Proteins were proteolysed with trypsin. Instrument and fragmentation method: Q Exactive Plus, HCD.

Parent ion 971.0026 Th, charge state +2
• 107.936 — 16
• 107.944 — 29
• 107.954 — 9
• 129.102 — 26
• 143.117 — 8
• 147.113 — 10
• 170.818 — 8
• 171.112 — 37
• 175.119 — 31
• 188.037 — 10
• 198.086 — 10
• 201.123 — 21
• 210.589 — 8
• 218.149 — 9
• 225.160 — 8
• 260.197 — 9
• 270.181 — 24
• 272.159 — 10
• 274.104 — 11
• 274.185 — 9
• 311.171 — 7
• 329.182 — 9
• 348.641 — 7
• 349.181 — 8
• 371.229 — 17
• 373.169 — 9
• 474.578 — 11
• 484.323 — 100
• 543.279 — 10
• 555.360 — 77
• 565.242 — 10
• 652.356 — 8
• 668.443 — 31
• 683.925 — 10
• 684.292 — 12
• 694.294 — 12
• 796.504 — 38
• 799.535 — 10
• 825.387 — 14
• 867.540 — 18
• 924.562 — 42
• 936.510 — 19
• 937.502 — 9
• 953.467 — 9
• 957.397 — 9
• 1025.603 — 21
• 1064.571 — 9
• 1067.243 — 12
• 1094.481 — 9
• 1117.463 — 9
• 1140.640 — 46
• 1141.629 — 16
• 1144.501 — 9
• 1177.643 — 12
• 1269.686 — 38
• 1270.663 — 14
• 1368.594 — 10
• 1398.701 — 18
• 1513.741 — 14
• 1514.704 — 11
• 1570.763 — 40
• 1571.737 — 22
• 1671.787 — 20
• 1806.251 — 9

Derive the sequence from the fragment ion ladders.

Taking the precursor at m/z 971.0026 with its charge of 2+, we get a neutral mass of 1939.991 Da.

y ladder from the C-terminus, baseline water + proton = 19.018:
y1 175.119: +156.101 = R
y2 274.185: +99.066 = V
y4 484.323: +210.138 = a gap consistent with L/I + P
y5 555.360: +71.037 = A
y6 668.443: +113.083 = L/I
y7 796.504: +128.061 = Q
y8 867.540: +71.036 = A
y9 924.562: +57.022 = G
y10 1025.603: +101.041 = T
y11 1140.640: +115.037 = D
y12 1269.686: +129.046 = E
y14 1513.741: +244.055 = a gap consistent with D + E
y15 1570.763: +57.022 = G
Going from the last y ion to the whole peptide (MH+): 370.23 = unidentified residues

b ladder, starting at 1.007 for a proton, read from the N-terminus:
b2 171.112: +170.105 = a gap consistent with A + V, or G + L/I
b3 270.181: +99.069 = V
b4 371.229: +101.048 = T
b6 543.279: +172.050 = a gap consistent with D + G

Across the two ladders, b 543.279 to the complement of y 1513.741: 115.01 = D
Across the two ladders, b 543.279 to the complement of y 1269.686: 129.04 = E

Putting the steps together: <170.105>VTGDEEDTGAQLA<210.138>VR. This is not a full sequence. Each L may be isoleucine.

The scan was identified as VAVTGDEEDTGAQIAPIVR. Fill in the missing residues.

170.105 = VA (calculated 170.106)
210.138 = PI (calculated 210.137)
Calculated mass 1939.985 Da; observed 1939.991 Da.

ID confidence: confident
Annotated peaks: 143.117 (a2), 171.112 (b2), 175.119 (y1), 201.123 (int VT), 270.181 (b3), 272.159 (int AVT), 274.104 (int TGD), 274.185 (y2), 329.182 (int AVTG), 371.229 (b4), 373.169 (int VTGD), 484.323 (y4), 543.279 (b6), 555.360 (y5), 668.443 (y6), 796.504 (y7), 867.540 (y8), 924.562 (y9), 1025.603 (y10), 1140.640 (y11), 1269.686 (y12), 1398.701 (y13), 1513.741 (y14), 1570.763 (y15)